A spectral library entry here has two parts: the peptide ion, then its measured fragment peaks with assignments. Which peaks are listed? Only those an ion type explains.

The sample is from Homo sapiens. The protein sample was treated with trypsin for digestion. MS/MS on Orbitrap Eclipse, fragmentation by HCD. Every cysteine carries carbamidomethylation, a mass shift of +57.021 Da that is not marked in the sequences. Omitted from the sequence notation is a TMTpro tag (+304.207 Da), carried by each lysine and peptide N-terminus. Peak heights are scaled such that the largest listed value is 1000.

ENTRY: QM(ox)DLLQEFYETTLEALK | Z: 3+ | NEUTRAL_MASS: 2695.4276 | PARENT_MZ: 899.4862
m/z (Th),INTENSITY,assignment
1326.672,197,b8 13C
1325.667,168,b8
1261.667,46,b8-CH4SO
1178.600,295,b7
1114.601,145,b7-CH4SO
1049.559,219,b6
985.562,95,b6-CH4SO
978.614,58,y6
921.500,617,b5
877.566,146,y5
857.502,97,b5-CH4SO
808.417,629,b4
764.481,355,y4
746.473,103,y4-H2O
744.420,101,b4-CH4SO
695.333,403,b3
635.439,411,y3
631.336,108,b3-CH4SO
580.305,51,b2
564.402,526,y2
451.318,1000,y1
440.179,74,internal EFY
433.271,155,b1
405.176,61,internal QEF
371.190,118,internal LQE
311.137,81,internal FY
305.213,104,intact tag
293.112,167,internal YE
283.143,111,internal FY-CO
277.117,50,internal EF
265.117,48,internal YE-CO
258.107,363,internal QE
249.122,45,internal EF-CO
243.133,61,internal LE
242.149,112,internal LQ
240.097,47,internal QE-H2O
215.138,57,internal TL
187.143,66,internal TL-CO
136.075,267,imm. Y
120.080,251,imm. F
Certainty: 99%

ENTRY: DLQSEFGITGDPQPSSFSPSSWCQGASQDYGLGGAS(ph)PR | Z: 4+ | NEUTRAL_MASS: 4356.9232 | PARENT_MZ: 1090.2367
m/z (Th),INTENSITY,assignment
1605.700,83,y16-H3PO4
1467.724,217,b11
1318.616,143,y14-H3PO4 13C
1317.618,119,y14-H3PO4
1195.631,158,b8 13C
1194.629,141,b8
1189.555,237,y12-H3PO4
1081.545,718,b7
1024.526,278,b6
996.531,113,a6
974.466,176,y10-H3PO4
877.456,952,b5
859.441,484,b5-H2O
849.462,156,a5
794.353,85,y8
748.415,280,b4
730.405,201,b4-H2O
696.377,320,y8-H3PO4
661.383,601,b3
633.389,118,a3
624.248,168,y6
533.325,516,b2
526.272,548,y6-H3PO4
506.224,92,internal PSSFS
469.250,144,y5-H3PO4
430.227,104,y9-H3PO4++
420.240,554,b1
391.197,92,internal YGLG
346.117,96,internal CQG
341.192,136,y3-H3PO4
341.144,202,internal DPQ
305.214,111,intact tag
274.102,134,internal TGD
272.171,1000,y2
272.160,126,internal GIT
272.123,175,internal PSS
255.144,115,y2-NH3
254.113,239,internal PSS-H2O
226.118,684,internal PQ
217.081,94,internal SE
215.138,84,internal IT
198.123,92,internal PQ-CO
185.092,161,internal PS
175.118,226,y1
167.081,140,internal PS-H2O
159.091,226,imm. W
120.080,415,imm. F
Certainty: 99%

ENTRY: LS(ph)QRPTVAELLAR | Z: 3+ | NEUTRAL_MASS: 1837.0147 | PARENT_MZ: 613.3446
m/z (Th),INTENSITY,assignment
969.569,328,y9
951.559,27,y9-H2O
872.517,31,y8
771.470,51,y7
754.449,46,y7-NH3
747.951,63,b11-H3PO4++
691.409,128,b10-H3PO4++
672.403,79,y6
661.880,19,y12-H3PO4++
634.867,179,b9-H3PO4++
627.368,84,y11++
615.378,25,b3-H3PO4
611.341,33,internal PTVAEL
601.366,26,y5
580.686,1000,precursor-H3PO4+++
570.346,23,b8-H3PO4++
563.340,22,y10++
554.826,21,y10-NH3++
498.255,19,internal PTVAE
487.320,53,b2-H3PO4
485.290,18,y9++
472.323,81,y4
418.298,32,b1
386.243,161,y7++
377.730,18,y7-NH3++
359.239,20,y3
342.213,21,y3-NH3
246.156,17,y2
229.129,38,y2-NH3
175.119,160,y1
158.092,31,y1-NH3
112.087,15,imm. R-NH3
Certainty: 99%